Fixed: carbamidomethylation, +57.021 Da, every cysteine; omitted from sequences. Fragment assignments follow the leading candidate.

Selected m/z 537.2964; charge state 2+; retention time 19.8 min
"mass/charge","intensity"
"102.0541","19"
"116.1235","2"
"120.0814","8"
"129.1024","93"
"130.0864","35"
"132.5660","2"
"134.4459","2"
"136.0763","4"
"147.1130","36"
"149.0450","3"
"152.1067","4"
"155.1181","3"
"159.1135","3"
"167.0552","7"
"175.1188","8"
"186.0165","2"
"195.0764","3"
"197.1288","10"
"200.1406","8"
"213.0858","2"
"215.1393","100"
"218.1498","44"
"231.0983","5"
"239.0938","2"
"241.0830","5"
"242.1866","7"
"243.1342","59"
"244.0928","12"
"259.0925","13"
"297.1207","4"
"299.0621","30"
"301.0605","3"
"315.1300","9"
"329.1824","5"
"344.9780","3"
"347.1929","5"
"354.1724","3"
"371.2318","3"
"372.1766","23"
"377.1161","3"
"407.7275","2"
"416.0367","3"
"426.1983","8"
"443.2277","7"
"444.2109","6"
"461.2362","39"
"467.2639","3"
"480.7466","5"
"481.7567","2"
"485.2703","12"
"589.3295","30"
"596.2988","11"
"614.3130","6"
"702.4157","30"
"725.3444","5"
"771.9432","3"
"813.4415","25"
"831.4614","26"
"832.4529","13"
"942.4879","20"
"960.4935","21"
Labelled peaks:
* 147.11 = y(1)
* 218.15 = y(2)
* 347.19 = y(3)
* 461.24 = y(4)
* 589.33 = y(5)
* 702.42 = y(6)
* 831.46 = y(7)
* 960.49 = y(8)
* 243.13 = b(2)
* 372.18 = b(3)
* 129.10 = y(1)-18
* 130.09 = y(1)-17
* 200.14 = y(2)-18
* 329.18 = y(3)-18
* 443.23 = y(4)-18
* 444.21 = y(4)-17
* 813.44 = y(7)-18
* 942.49 = y(8)-18
* 215.14 = a(2)
* 231.10 = EE-28 internal
* 241.08 = EE-18 internal
* 242.19 = LK internal
* 244.09 = NE internal
* 259.09 = EE internal
* 297.12 = NEA-18 internal
* 315.13 = NEA internal
* 371.23 = ELK internal
* 485.27 = ELKN internal
* 102.05 = imm. E
Suggested sequence: LEELKNEAK (very high)
Formula: C46H80N12O17
Calculated monoisotopic mass: 1072.5764 Da
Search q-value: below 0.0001
From protein: Oxidoreductase, short chain dehydrogenase/reductase family protein (FUT82_04375, A0A0B7GW07)
Position in protein: 42-50
Observed mass: 1072.578 Da
Order not shown by the fragments: none

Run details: Sample conditions: material: cell pellet. The digestion used trypsin. Spectra were acquired on Q Exactive.